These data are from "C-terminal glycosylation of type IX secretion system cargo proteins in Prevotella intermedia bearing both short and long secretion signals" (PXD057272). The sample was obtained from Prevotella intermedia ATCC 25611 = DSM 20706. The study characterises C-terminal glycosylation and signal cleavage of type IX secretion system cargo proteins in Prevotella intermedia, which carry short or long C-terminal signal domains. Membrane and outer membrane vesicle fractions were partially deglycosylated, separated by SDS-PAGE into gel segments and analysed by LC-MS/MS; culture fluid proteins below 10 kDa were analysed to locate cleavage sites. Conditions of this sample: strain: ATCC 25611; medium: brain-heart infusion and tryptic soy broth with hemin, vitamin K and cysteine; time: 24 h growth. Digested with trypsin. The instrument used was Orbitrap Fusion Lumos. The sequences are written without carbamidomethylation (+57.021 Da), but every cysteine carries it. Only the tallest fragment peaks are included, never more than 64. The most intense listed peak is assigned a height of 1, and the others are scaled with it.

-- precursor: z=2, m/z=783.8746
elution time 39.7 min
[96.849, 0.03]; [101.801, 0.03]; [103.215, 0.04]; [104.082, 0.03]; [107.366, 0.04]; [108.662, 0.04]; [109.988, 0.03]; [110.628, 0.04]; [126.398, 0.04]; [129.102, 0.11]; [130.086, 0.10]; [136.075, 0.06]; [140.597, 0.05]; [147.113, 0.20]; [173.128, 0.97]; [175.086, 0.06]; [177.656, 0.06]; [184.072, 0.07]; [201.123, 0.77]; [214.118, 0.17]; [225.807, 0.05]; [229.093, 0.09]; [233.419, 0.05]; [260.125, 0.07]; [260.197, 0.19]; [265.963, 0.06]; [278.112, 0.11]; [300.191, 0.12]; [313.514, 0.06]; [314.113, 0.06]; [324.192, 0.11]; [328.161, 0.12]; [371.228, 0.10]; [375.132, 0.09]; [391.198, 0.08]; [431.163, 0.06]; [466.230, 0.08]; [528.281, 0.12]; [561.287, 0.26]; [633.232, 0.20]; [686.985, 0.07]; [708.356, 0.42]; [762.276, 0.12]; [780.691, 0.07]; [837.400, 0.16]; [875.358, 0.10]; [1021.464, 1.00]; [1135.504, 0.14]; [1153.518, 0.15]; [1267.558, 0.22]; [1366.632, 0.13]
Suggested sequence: SIVNNW(ox)EFGDELK
Confidence: 90%
Mods: oxidation on W6
Precursor mass error: -1.0 ppm
Precursor neutral mass: 1565.735 Da
Order not shown by the fragments: S1-I2, G9-E11
Annotated peaks: y8-H2O (1021.464) | a2 (173.128) | b2 (201.123) | y6 (708.356) | y5 (561.287) | y10 (1267.558) | y1 (147.113) | y2 (260.197) | internal VN (214.118) | y7 (837.400) | y9 (1153.518) | y9-H2O (1135.504) | y11 (1366.632) | b3 (300.191) | internal VNN (328.161) | b5 (528.281) | y1-H2O (129.102) | y3-H2O (371.228) | y1-NH3 (130.086) | internal NN (229.093)